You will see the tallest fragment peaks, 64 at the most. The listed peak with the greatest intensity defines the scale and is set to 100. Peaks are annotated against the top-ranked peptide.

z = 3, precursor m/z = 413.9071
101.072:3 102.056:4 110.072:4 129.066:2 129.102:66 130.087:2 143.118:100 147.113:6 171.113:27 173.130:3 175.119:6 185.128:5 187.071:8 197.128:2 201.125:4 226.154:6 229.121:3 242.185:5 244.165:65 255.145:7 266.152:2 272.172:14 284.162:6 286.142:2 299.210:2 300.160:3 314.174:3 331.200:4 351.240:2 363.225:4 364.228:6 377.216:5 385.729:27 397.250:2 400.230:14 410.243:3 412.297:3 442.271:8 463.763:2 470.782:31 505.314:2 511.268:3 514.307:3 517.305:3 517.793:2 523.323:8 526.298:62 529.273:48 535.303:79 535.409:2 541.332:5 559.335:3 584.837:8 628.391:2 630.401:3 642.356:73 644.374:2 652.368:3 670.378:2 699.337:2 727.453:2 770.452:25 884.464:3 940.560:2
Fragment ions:
101.07,imm Q
102.06,imm E
143.12,a2
171.11,b2
175.12,y1
187.07,int(EG)
242.19,int(LK)
255.15,y2-NH3
272.17,y2
286.14,int(VEG)
299.21,int(GLK)
377.22,y6-NH3++
385.73,y6++
400.23,y3
442.27,y7++
470.78,y8++
526.30,y9-H2O++
529.27,y4
535.30,y9++
584.84,y10++
642.36,y5
770.45,y6
940.56,y8
Top hit: AVEGLKIEQPR
Assignment confidence: 0.99
Modifications: none
Molecular formula: C54H94N16O17
Explained intensity: 68%
Cleavages seen: 10 of 10
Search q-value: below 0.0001
Source protein: Uncharacterized protein (Amuc_0231, B2UMC5)
Position in protein: 284-294

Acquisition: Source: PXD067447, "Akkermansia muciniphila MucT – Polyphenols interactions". The specimen is from Akkermansia muciniphila ATCC BAA-835. Sample conditions: strain: MucT (ATCC BAA-835); material: cells; medium: basal medium; treatment: vehicle control; time: 12 h. The digest was prepared with trypsin. Mass spectrometer Orbitrap Exploris 480, fragmentation HCD.